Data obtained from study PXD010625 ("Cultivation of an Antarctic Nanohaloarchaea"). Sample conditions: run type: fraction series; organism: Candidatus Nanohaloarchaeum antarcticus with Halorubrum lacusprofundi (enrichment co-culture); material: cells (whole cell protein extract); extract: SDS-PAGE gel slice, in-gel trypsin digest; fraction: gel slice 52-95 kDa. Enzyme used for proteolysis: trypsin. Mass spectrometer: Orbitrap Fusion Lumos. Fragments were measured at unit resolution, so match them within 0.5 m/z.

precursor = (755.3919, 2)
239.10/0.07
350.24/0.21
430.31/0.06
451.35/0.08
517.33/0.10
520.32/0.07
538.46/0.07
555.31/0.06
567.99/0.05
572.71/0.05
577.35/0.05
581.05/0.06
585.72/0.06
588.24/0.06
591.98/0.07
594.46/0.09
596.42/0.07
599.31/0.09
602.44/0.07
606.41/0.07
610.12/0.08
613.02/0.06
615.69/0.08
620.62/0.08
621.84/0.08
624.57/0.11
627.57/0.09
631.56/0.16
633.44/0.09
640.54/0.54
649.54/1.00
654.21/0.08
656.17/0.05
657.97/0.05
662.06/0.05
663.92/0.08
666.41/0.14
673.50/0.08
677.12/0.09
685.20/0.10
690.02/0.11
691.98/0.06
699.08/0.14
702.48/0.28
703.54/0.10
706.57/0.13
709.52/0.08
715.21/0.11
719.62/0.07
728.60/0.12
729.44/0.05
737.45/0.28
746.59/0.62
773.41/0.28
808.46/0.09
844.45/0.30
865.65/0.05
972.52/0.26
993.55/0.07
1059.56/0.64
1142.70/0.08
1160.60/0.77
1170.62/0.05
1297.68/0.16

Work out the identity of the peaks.
649.54 y(13)^2 | 1160.60 y(12) | 1059.56 y(11) | 746.59 parent-18^2 | 640.54 y(13)-18^2 | 844.45 y(9) | 737.45 b(7) | 702.48 y(7) | 773.41 y(8) | 972.52 y(10) | 350.24 b(3) | 1297.68 y(13) | 666.41 b(6) | 699.08 y(14)^2 | 690.02 y(14)-18^2 | 703.54 y(7) 13C | 517.33 y(5) | 808.46 b(8) | 451.35 b(4) | 709.52 a(7) | 1142.70 y(12)-18 | 538.46 b(5) | 520.32 b(5)-18 | 993.55 b(10) | 430.31 y(4)

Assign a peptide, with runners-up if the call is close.
LVHTSQAAGQSPSAR, 99%

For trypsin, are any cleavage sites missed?
No missed cleavages.